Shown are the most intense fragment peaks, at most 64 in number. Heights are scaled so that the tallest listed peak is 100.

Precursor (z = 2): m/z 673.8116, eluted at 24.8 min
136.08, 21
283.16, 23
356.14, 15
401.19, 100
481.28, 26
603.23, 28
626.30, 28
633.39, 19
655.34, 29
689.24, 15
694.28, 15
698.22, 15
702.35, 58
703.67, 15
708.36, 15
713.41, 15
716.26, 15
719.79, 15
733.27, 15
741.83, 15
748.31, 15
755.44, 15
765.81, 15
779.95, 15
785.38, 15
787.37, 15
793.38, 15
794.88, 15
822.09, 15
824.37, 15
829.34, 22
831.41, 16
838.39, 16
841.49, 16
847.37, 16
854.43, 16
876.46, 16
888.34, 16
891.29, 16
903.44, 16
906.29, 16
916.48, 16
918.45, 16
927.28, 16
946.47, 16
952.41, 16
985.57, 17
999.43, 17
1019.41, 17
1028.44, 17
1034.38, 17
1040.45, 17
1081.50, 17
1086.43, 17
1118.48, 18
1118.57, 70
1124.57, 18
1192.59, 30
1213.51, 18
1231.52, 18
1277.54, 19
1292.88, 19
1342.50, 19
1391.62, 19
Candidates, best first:
- DVIITDSSDPMGP (90%)
Modifications: none | Calculated monoisotopic mass: 1345.6071 Da | Error: +1.1 ppm | Share of listed intensity explained: 18% | Cleavages seen: 5 of 12 | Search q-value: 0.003 | Protein: Spermidine synthase (SRM, P19623) | Position in protein: 168-180 | Protein's organism: Homo sapiens | Measured neutral mass: 1345.609 Da | Residues whose order the peaks leave open: D1-I3, I4-S7, P10-G12
What each peak is:
136.08, 21 [?]
283.16, 23 [?]
356.14, 15 [?]
401.19, 100 [y4]
481.28, 26 [?]
603.23, 28 [y6]
626.30, 28 [?]
633.39, 19 [?]
655.34, 29 [?]
689.24, 15 [?]
694.28, 15 [?]
698.22, 15 [?]
702.35, 58 [?]
703.67, 15 [?]
708.36, 15 [?]
713.41, 15 [?]
716.26, 15 [?]
719.79, 15 [?]
733.27, 15 [?]
741.83, 15 [?]
748.31, 15 [?]
755.44, 15 [?]
765.81, 15 [?]
779.95, 15 [?]
785.38, 15 [?]
787.37, 15 [?]
793.38, 15 [?]
794.88, 15 [?]
822.09, 15 [?]
824.37, 15 [?]
829.34, 22 [?]
831.41, 16 [b8]
838.39, 16 [?]
841.49, 16 [?]
847.37, 16 [?]
854.43, 16 [?]
876.46, 16 [?]
888.34, 16 [y9-H2O]
891.29, 16 [?]
903.44, 16 [?]
906.29, 16 [?]
916.48, 16 [?]
918.45, 16 [?]
927.28, 16 [?]
946.47, 16 [b9]
952.41, 16 [?]
985.57, 17 [?]
999.43, 17 [?]
1019.41, 17 [y10]
1028.44, 17 [?]
1034.38, 17 [?]
1040.45, 17 [?]
1081.50, 17 [?]
1086.43, 17 [?]
1118.48, 18 [?]
1118.57, 70 [?]
1124.57, 18 [?]
1192.59, 30 [?]
1213.51, 18 [b12-H2O]
1231.52, 18 [b12]
1277.54, 19 [?]
1292.88, 19 [?]
1342.50, 19 [?]
1391.62, 19 [?]

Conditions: Taxonomy: Homo sapiens. The peptides under study were measured in the absence of a protease digestion step. MS/MS acquired on TripleTOF 5600.